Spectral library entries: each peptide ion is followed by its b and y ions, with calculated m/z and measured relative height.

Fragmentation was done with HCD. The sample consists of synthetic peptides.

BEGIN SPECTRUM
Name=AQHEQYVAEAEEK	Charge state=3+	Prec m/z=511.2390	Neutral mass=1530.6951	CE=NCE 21
1) 147.1128 1% [y(1)]
2) 276.1554 4% [y(2)]
3) 297.6352 3% [b(5)^2]
4) 303.1425 1% [y(5)^2]
5) 338.6610 14% [y(6)^2]
6) 379.1668 24% [b(6)^2]
7) 388.1953 9% [y(7)^2]
8) 405.1980 2% [y(3)]
9) 428.7010 29% [b(7)^2]
10) 464.2196 7% [b(8)^2]
11) 466.2045 2% [b(4)]
12) 469.7269 3% [y(8)^2]
13) 476.2351 14% [y(4)]
14) 528.7409 4% [b(9)^2]
15) 594.2631 10% [b(5)]
16) 605.2777 24% [y(5)]
17) 666.8069 2% [y(11)^2]
18) 676.3148 100% [y(6)]
19) 757.3264 36% [b(6)]
20) 775.3832 12% [y(7)]
21) 856.3948 7% [b(7)]
22) 927.4319 2% [b(8)]
23) 938.4465 2% [y(8)]
END SPECTRUM

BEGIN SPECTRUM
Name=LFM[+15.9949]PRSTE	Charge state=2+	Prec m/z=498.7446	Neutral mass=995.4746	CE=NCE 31
1) 148.0604 5% [y(1)]
2) 261.1598 16% [b(2)]
3) 368.6683 4% [y(6)^2]
4) 408.1952 3% [b(3)]
5) 442.2025 2% [y(7)^2]
6) 492.2412 2% [y(4)]
7) 589.2940 100% [y(5)]
8) 736.3294 61% [y(6)]
9) 883.3978 19% [y(7)]
END SPECTRUM

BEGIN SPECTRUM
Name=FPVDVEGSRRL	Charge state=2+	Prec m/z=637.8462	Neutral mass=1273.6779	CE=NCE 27
1) 132.1019 6% [y(1)]
2) 245.1284 10% [b(2)]
3) 288.2030 4% [y(2)]
4) 344.1969 5% [b(3)]
5) 408.7379 100% [y(7)^2]
6) 459.2238 21% [b(4)]
7) 466.2514 14% [y(8)^2]
8) 558.2922 6% [b(5)]
9) 564.3120 31% [y(10)^2]
10) 572.2989 28% [b(10)^2]
11) 588.3576 18% [y(5)]
12) 687.3348 9% [b(6)]
13) 816.4686 18% [y(7)]
14) 931.4955 7% [y(8)]
15) 1030.5640 6% [y(9)]
END SPECTRUM

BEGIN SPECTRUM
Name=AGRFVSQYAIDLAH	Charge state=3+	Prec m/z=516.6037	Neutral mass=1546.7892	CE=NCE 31
1) 129.0659 2% [b(2)]
2) 156.0768 100% [y(1)]
3) 227.1139 28% [y(2)]
4) 228.1161 2% [y(4)^2]
5) 266.1555 3% [b(5)^2]
6) 284.6581 4% [y(5)^2]
7) 285.1670 4% [b(3)]
8) 309.6715 7% [b(6)^2]
9) 340.1979 15% [y(3)]
10) 373.7008 11% [b(7)^2]
11) 401.7083 2% [y(7)^2]
12) 455.2249 56% [y(4)]
13) 490.7511 2% [b(9)^2]
14) 531.3038 21% [b(5)]
15) 568.3090 55% [y(5)]
16) 618.3358 17% [b(6)]
17) 639.3461 48% [y(6)]
18) 746.3944 66% [b(7)]
19) 802.4094 21% [y(7)]
20) 909.4577 13% [b(8)]
21) 980.4948 10% [b(9)]
END SPECTRUM

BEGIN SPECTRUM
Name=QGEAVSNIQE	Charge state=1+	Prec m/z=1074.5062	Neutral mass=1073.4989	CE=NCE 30
1) 276.1190 93% [y(2)]
2) 315.1299 69% [b(3)]
3) 386.1670 100% [b(4)]
4) 485.2354 38% [b(5)]
5) 572.2675 38% [b(6)]
6) 686.3104 43% [b(7)]
7) 799.3945 33% [b(8)]
END SPECTRUM